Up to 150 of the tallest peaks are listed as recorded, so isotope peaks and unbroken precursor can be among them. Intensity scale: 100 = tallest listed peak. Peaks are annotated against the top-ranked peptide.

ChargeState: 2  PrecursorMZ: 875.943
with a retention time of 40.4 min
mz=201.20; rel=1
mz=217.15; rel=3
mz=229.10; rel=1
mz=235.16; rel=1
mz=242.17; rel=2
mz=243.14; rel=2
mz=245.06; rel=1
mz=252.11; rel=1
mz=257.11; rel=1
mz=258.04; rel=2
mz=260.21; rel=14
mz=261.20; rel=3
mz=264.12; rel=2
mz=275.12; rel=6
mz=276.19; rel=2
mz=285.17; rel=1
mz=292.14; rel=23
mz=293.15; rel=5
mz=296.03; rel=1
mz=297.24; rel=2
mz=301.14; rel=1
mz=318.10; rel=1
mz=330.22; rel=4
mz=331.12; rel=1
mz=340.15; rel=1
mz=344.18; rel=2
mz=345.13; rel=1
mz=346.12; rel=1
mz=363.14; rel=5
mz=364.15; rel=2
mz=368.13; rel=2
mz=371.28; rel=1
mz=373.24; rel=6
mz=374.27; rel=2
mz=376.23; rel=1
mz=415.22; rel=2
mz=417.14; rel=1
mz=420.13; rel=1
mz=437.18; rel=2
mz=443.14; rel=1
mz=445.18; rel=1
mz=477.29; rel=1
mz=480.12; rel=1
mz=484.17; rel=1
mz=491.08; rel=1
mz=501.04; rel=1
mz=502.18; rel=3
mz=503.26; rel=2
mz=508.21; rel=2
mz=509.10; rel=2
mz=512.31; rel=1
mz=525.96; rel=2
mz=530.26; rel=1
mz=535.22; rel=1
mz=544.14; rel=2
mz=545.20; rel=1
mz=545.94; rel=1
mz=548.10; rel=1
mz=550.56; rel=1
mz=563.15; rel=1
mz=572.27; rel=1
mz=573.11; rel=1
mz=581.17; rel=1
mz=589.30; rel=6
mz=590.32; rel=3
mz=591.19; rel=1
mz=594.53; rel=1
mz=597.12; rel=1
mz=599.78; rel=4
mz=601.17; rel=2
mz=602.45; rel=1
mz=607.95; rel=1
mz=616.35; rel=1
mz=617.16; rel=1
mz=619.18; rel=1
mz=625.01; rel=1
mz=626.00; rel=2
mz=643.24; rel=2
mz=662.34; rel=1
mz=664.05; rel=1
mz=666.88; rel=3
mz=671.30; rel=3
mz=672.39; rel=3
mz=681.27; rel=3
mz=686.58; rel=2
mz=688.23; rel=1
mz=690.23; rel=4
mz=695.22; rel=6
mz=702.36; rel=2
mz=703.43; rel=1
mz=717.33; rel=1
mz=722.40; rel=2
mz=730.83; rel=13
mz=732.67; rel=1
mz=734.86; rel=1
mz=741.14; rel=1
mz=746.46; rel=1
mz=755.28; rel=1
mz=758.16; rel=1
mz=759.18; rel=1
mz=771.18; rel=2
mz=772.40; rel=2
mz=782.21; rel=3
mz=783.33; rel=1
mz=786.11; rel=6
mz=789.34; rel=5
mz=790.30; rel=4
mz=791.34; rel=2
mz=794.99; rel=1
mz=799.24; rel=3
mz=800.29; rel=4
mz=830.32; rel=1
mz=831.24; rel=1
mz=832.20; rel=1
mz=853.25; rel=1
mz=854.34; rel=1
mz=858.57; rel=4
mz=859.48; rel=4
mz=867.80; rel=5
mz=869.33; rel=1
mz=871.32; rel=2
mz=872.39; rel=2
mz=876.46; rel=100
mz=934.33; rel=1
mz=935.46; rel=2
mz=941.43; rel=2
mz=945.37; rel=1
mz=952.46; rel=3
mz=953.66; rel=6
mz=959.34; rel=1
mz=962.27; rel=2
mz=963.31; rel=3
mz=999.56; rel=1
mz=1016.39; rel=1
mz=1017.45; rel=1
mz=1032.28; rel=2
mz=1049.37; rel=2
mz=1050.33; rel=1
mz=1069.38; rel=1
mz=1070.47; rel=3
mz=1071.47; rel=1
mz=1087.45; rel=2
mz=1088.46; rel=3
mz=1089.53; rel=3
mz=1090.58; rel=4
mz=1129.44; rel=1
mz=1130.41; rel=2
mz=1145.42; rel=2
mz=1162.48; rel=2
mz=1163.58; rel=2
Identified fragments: 260.21 = y2 | 373.24 = y3 | 502.18 = y4 | 589.30 = y5 | 702.36 = y6 | 789.34 = y7 | 952.46 = y8 | 1089.53 = y9 | 730.83 = y14^2 | 292.14 = b2 | 363.14 = b3 | 420.13 = b4 | 662.34 = b7 | 799.24 = b8 | 962.27 = b9 | 1049.37 = b10 | 1162.48 = b11 | 242.17 = y2-18 | 572.27 = y5-17 | 772.40 = y7-17 | 935.46 = y8-17 | 275.12 = b2-17 | 530.26 = b6-18 | 782.21 = b8-17 | 945.37 = b9-17 | 1145.42 = b11-17 | 264.12 = a2 | 364.15 = b3 iso1 | 374.27 = y3 iso1 | 590.32 = y5 iso1 | 703.43 = y6 iso1 | 783.33 = b8-17 iso1 | 1050.33 = b10 iso1
Top candidate: YQAGGANHYSISELLK (0.99)
Elemental formula: C78H119N21O25 | Matched intensity: 29% | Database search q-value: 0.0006 | Order not fixed by the main ion series: Y1-Q2, G5-N7, L15-K16

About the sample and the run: The origin of the sample is Bacillus subtilis subsp. subtilis NCIB 3610 = ATCC 6051 = DSM 10. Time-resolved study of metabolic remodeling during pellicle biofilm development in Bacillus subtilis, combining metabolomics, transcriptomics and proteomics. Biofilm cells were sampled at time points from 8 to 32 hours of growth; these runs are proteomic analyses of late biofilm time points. Recorded for this sample: strain: NCIB 3610; material: pellicle biofilm cells; time: 28 h. Digestion protease: trypsin. Peptides were fragmented with HCD. Fragment m/z values are accurate only to about 0.5.